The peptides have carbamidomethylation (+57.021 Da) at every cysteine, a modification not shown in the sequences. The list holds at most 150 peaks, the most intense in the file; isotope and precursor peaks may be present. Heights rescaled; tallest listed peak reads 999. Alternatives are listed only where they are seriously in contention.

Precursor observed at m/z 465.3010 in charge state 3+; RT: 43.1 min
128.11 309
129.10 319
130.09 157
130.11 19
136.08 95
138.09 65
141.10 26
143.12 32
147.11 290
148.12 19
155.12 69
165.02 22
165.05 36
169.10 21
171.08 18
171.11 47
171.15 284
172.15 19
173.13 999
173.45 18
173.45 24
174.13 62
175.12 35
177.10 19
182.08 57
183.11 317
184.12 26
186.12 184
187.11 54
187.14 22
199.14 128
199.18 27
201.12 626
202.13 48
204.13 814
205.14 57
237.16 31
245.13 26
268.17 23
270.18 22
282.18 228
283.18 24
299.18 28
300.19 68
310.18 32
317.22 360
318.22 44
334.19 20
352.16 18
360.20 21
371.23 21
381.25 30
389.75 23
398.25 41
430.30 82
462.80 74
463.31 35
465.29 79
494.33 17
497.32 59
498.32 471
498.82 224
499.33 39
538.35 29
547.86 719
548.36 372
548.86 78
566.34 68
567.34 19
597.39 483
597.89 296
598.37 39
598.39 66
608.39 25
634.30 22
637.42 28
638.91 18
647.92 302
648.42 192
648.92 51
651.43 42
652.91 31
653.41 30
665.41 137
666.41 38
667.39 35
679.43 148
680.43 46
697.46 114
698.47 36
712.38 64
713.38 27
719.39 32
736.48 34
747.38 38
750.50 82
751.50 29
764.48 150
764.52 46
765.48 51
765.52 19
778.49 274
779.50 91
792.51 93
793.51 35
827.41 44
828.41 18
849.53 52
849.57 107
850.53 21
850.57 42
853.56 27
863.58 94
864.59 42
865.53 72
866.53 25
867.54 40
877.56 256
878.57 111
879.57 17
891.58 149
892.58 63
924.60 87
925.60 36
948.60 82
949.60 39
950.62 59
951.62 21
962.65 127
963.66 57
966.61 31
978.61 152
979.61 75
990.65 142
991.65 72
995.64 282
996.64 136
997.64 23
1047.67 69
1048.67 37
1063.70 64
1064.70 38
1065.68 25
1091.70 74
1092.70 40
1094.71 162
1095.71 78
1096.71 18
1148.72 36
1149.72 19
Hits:
* VTVVAARPGIIIGK [secure, 99%]
Formula: C64H116N18O16
Theoretical neutral mass: 1392.8817 Da
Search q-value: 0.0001
Protein match: Small ribosomal subunit protein uS3 (rpsC, A0AA86APC0)
Species: Sulfurospirillum multivorans
Residues whose order the peaks leave open: P8-I10
What each peak is:
129.10	y1-H2O
130.09	y1-NH3
130.11	y1-H2O iso1
143.12	internal-VA-CO
147.11	y1
148.12	y1 iso1
171.11	internal-VA
171.15	internal-VV-CO
172.15	internal-VV-CO iso1
173.13	a2
174.13	a2 iso1
183.11	b2-H2O
184.12	b2-H2O iso1
186.12	y2-H2O
187.11	y2-NH3
199.14	internal-VV
201.12	b2
202.13	b2 iso1
204.13	y2
205.14	y2 iso1
268.17	internal-PGI
270.18	internal-VVA
282.18	b3-H2O
283.18	b3-H2O iso1
299.18	internal-AAR
300.19	b3
317.22	y3
318.22	y3 iso1
371.23	internal-TVVA
381.25	b4-H2O
398.25	internal-VAAR
430.30	y4
462.80	y9 2+
463.31	y9 2+ iso1
494.33	internal-PGIII
498.32	y10 2+
498.82	y10 2+ iso1
499.33	y10 2+ iso2
547.86	y11 2+
548.36	y11 2+ iso1
548.86	y11 2+ iso2
597.39	y12 2+
597.89	y12 2+ iso1
598.39	y12 2+ iso2
638.91	y13-H2O 2+
647.92	y13 2+
648.42	y13 2+ iso1
648.92	y13 2+ iso2
679.43	b7-H2O
680.43	b7-H2O iso1
697.46	y7
698.47	y7 iso1
853.56	y8
924.60	y9
925.60	y9 iso1
978.61	y10-NH3
979.61	y10-NH3 iso1
995.64	y10
996.64	y10 iso1
997.64	y10 iso2
1094.71	y11
1095.71	y11 iso1
1096.71	y11 iso2
Likely also present: TDGRFGLY, 2+, precursor 464.73. Ions: y1 182.08, b6 634.30, y6 712.38, b7 747.38, y7 827.41

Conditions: The study covers Sulfurospirillum multivorans and Sulfurospirillum cavolei NBRC 109482. Conditions of this sample: material: cells; extract: crude extract, short SDS gel cleanup. The protein sample was treated with trypsin for digestion. Mass spectrometer: Orbitrap Fusion. Fragmentation method: HCD.